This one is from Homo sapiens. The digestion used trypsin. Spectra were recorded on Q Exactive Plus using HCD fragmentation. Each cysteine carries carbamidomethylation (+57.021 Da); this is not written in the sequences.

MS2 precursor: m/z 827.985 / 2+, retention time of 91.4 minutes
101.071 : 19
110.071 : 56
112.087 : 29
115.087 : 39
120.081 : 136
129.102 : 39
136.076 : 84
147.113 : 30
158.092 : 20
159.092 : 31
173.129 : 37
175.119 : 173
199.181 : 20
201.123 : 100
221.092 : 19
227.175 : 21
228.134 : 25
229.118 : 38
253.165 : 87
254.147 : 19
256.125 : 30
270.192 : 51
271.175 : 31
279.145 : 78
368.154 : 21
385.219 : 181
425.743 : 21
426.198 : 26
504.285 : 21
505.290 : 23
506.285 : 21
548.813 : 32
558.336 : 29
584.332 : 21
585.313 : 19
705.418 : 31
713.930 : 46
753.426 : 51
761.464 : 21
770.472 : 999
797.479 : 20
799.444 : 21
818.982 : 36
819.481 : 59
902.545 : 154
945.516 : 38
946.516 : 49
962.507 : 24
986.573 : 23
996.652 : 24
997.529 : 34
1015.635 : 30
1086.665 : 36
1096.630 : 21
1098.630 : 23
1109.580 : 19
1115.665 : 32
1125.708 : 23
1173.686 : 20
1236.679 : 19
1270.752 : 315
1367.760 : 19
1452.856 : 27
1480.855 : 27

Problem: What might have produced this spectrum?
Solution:
1. DLRPSALPFVASLIR | 99%

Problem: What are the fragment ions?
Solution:
175.119,y_1
902.545,y_8
1015.635,y_9
1086.665,y_10
1270.752,y_12
713.930,y_13++
770.472,y_14++
229.118,b_2
385.219,b_3
753.426,b_7
425.743,b_8++
548.813,b_10++
584.332,b_11++
1367.760,b_13
1480.855,b_14
158.092,y_1-NH3
270.192,y_2-H2O
271.175,y_2-NH3
705.418,y_13-NH3++
761.464,y_14-H2O++
1236.679,b_12-H2O
201.123,a_2
1452.856,a_14
818.982,p-H2O++
819.481,p-NH3++
199.181,int LI-CO
227.175,int LI
112.087,R-NH3 immonium
120.081,F immonium

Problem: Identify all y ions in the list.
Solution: y1, y8, y9, y10, y12, y13 and y14.

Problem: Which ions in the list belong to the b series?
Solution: b2, b3, b7, b8, b10, b11, b13 and b14.

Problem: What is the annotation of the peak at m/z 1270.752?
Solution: m/z 1270.752 represents y_12, namely the last 12 residues (PSALPFVASLIR), charge 1+.

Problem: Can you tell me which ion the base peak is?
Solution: The signal at m/z 770.472 corresponds to y_14++, namely the last 14 residues (LRPSALPFVASLIR), charge 2+.